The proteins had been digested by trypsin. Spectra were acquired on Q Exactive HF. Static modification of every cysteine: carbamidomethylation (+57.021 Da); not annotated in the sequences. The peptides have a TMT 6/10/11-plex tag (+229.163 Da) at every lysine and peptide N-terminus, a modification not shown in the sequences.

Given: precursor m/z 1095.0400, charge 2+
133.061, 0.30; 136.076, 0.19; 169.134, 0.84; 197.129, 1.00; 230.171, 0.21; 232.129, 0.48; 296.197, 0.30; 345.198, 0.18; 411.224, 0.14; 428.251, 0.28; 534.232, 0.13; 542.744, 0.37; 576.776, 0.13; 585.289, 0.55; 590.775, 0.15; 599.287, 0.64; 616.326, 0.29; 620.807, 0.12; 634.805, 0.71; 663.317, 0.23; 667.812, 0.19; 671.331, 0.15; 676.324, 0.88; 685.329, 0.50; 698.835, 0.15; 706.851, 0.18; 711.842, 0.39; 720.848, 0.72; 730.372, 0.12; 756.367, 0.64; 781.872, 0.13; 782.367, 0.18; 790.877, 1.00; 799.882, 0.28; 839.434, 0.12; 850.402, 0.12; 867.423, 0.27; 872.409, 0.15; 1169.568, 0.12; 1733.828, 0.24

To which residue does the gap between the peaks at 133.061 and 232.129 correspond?
The residue mass of valine (V) is 99.068, which matches the gap of 99.068.

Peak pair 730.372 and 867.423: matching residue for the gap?
Difference 137.051, in line with histidine (H) (residue mass 137.059).

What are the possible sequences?
DRDNHCGLATAASYPVVN - confident, 99%

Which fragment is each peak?
m/z 133.06: y1+
m/z 136.08: imm(Y)
m/z 169.13: int. PV-CO
m/z 197.13: int. PV
m/z 230.17: intact tag
m/z 232.13: y2+
m/z 296.20: int. PVV
m/z 345.20: b1+
m/z 411.22: y4-NH3+
m/z 428.25: y4+
m/z 616.33: b3+
m/z 634.81: b9++
m/z 676.32: b10-H2O++
m/z 685.33: b10++
m/z 711.84: b11-H2O++
m/z 720.85: b11++
m/z 730.37: b4+
m/z 756.37: b12++
m/z 790.88: b13-H2O++
m/z 799.88: b13++
m/z 839.43: a5+
m/z 850.40: b5-NH3+
m/z 867.42: b5+
m/z 872.41: b14-H2O++

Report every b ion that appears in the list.
b1, b3, b4, b5, b9, b10, b11, b12 and b13.

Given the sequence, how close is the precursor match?
Referenced to the computed m/z of 1095.0340, the error is +5.5 ppm.